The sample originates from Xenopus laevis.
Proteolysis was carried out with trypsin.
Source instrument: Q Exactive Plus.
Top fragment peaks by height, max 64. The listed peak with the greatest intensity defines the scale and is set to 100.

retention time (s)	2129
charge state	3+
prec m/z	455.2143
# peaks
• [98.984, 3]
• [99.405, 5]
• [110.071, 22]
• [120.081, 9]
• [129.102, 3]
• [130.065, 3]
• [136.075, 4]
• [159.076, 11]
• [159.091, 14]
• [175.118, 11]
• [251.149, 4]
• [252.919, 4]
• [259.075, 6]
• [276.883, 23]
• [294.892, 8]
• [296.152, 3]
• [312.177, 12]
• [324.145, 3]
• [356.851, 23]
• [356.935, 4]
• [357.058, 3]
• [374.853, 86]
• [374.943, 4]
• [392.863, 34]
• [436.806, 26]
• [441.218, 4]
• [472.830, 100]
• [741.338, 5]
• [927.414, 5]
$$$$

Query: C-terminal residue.
Arginine (R)

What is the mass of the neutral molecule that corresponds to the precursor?
1362.621 Da, from (m/z − 1.00728) × 3.

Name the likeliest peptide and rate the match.
DALHWGGWEHR [very strong]

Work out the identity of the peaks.
imm H at 110.071, imm W at 159.091, y2 at 312.177, a2 at 159.076, y1 at 175.118, y6 at 741.338, y7 at 927.414, y3 at 441.218

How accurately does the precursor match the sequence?
A theoretical m/z of 455.2145 puts the error at -0.5 ppm.

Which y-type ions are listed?
y1, y2, y3, y6 and y7.

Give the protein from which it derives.
Neutral alpha-glucosidase AB (XELAEV_18022257mg, A0A974D4G3), residues 615 to 625; number of other genes with the same peptide: 1.

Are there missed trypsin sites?
None were missed.